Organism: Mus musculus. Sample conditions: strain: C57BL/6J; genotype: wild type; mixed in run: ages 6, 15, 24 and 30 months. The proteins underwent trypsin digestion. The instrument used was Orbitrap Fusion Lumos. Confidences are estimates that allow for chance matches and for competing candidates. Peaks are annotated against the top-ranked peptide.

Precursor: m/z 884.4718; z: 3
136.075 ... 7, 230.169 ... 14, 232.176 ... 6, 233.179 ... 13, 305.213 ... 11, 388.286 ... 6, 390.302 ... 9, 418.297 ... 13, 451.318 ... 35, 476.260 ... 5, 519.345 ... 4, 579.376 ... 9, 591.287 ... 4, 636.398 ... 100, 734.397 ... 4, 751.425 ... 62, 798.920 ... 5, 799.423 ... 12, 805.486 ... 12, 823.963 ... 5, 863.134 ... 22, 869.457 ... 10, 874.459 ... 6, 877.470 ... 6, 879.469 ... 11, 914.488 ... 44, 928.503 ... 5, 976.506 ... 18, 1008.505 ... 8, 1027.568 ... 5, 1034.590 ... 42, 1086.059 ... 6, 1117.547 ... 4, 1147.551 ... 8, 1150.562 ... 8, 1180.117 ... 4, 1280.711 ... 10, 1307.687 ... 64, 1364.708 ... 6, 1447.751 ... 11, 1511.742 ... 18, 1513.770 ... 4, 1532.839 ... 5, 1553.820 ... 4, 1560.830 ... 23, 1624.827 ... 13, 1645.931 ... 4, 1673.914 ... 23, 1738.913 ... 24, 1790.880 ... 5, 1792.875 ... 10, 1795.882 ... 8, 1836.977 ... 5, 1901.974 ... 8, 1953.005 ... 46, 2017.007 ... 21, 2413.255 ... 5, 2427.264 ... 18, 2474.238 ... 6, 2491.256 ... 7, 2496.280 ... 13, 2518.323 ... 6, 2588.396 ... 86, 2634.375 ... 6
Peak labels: 136.075 -> imm Y; 305.213 -> whole tag; 390.302 -> a1+; 418.297 -> b1+; 451.318 -> y1+; 519.345 -> b2+; 579.376 -> y2+; 636.398 -> y3+; 734.397 -> y4-NH3+; 751.425 -> y4+; 805.486 -> b4-NH3+; 863.134 -> precursor-CH4SO+++; 869.457 -> b13++; 914.488 -> y5+; 1008.505 -> b15++; 1027.568 -> y6+; 1034.590 -> b6+; 1117.547 -> y17++; 1280.711 -> y9-CH4SO+; 1307.687 -> b9+; 1364.708 -> b10+; 1447.751 -> b11-CH4SO+; 1511.742 -> b11+; 1560.830 -> b12-CH4SO+; 1624.827 -> b12+; 1673.914 -> b13-CH4SO+; 1836.977 -> b14-CH4SO+
Proposed peptides:
1. [+304.2071]-ITFRPDSADGM[+15.9949]LLYN[+0.9840]GQK[+304.2071] (99%)
Elemental formula: C105[13C]14H189N25[15N]4O36S | Calculated monoisotopic mass: 2650.3922 Da | Matched intensity: 57% | Cleavages seen: 12 of 17 | Source protein: Basement membrane-specific heparan sulfate proteoglycan core protein (Hspg2, Q05793) | Position in protein: 3011-3028 | Taxon: Mus musculus | Order not fixed by the main ion series: F3-D6, S7-D9